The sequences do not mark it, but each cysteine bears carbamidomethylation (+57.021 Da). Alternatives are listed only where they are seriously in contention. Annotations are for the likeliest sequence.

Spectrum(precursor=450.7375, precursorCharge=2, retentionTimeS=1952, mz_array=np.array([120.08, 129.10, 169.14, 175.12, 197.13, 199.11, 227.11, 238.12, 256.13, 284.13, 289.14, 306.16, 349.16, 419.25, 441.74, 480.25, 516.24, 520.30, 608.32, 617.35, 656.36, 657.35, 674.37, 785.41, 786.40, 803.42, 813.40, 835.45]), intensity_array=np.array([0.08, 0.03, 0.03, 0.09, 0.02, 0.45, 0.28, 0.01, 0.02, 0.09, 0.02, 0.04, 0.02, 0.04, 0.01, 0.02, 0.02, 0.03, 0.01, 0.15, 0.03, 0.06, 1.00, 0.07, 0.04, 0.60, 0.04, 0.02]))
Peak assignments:
  674.37 y(6)
  803.42 y(7)
  199.11 a(2)
  227.11 b(2)
  617.35 y(5)
  284.13 b(3)
  175.12 y(1)
  785.41 y(7)-H2O
  306.16 y(2)
  419.25 y(3)
  520.30 y(4)
  656.36 y(6)-H2O
  256.13 a(3)
  289.14 y(2)-NH3
  441.74 prec-H2O 2+
Proposed sequence: PEGPTLMR
Conf.: confident
Elemental formula: C38H65N11O12S | Theoretical neutral mass: 899.4535 Da | Error: +7.7 ppm | Matched intensity: 88% | Backbone bonds with an ion: 7 of 7 | Species: Homo sapiens | Precursor neutral mass: 899.460 Da | Residues whose order the peaks leave open: none

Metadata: The analysed material came from Homo sapiens. The fragments were produced by HCD.